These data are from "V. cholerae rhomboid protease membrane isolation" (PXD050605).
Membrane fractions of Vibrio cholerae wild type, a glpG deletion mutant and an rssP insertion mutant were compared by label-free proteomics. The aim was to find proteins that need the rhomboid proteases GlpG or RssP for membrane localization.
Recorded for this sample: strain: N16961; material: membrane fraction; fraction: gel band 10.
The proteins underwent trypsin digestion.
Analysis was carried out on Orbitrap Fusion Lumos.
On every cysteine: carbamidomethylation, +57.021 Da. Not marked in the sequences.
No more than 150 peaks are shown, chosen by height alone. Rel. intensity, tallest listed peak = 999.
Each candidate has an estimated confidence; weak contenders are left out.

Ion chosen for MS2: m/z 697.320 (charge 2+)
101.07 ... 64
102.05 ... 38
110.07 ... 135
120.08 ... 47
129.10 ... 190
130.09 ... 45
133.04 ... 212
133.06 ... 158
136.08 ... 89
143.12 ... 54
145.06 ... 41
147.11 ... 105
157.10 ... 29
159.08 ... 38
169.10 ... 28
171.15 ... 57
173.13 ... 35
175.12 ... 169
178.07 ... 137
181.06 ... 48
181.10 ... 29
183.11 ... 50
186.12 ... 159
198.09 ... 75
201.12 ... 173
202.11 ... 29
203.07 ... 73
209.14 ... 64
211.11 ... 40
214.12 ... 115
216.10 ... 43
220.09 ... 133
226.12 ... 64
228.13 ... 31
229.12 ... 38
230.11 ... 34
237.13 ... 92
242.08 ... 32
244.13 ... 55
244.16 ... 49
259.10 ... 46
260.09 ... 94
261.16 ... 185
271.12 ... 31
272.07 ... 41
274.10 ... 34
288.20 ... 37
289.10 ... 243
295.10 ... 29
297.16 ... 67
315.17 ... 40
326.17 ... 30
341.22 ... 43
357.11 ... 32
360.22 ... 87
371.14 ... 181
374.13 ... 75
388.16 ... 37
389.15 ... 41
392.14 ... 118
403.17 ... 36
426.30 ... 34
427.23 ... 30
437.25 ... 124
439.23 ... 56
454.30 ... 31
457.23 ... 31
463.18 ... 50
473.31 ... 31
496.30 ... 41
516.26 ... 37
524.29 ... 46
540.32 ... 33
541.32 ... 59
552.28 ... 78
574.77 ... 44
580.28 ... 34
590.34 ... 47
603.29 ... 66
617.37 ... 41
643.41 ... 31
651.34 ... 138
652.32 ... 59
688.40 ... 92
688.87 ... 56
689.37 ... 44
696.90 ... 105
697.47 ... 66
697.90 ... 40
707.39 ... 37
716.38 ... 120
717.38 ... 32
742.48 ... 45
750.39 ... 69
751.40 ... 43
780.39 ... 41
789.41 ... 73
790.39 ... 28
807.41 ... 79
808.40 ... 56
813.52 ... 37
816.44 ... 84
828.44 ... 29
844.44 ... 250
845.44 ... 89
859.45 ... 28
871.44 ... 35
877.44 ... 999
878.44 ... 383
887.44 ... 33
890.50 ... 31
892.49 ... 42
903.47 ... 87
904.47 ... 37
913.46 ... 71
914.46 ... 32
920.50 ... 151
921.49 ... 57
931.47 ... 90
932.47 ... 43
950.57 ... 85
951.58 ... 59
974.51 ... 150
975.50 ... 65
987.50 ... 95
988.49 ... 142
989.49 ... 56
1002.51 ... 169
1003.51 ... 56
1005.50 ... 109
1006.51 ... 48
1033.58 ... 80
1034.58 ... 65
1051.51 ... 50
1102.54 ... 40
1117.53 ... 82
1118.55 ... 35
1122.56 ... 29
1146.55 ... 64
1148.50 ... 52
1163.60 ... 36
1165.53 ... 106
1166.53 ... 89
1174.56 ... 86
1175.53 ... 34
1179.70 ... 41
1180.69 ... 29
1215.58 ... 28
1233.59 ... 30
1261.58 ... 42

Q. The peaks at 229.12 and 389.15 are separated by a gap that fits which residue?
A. Observed difference: 160.03. Matching residue: cysteine (C) with carbamidomethylation. Residue mass: 160.03.

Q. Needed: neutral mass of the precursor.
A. M = (m/z − 1.00728) × 2 = 1392.625 Da.

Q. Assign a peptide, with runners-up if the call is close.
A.
1. EVCQPEVDYVR	90%

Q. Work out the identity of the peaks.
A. [(175.12, "y1"), (437.25, "y3"), (552.28, "y4"), (651.34, "y5"), (780.39, "y6"), (877.44, "y7"), (439.23, "y7(2+)"), (1005.50, "y8"), (1165.53, "y9"), (229.12, "b2"), (389.15, "b3"), (987.50, "y8-H2O"), (1148.50, "y9-NH3"), (211.11, "b2-H2O"), (371.14, "b3-H2O"), (102.05, "a1"), (201.12, "a2"), (326.17, "internal PEV"), (388.16, "internal VCQ"), (101.07, "Q immonium"), (133.04, "C(cam) immonium"), (136.08, "Y immonium"), (878.44, "y7 13C"), (1006.51, "y8 13C"), (1166.53, "y9 13C")]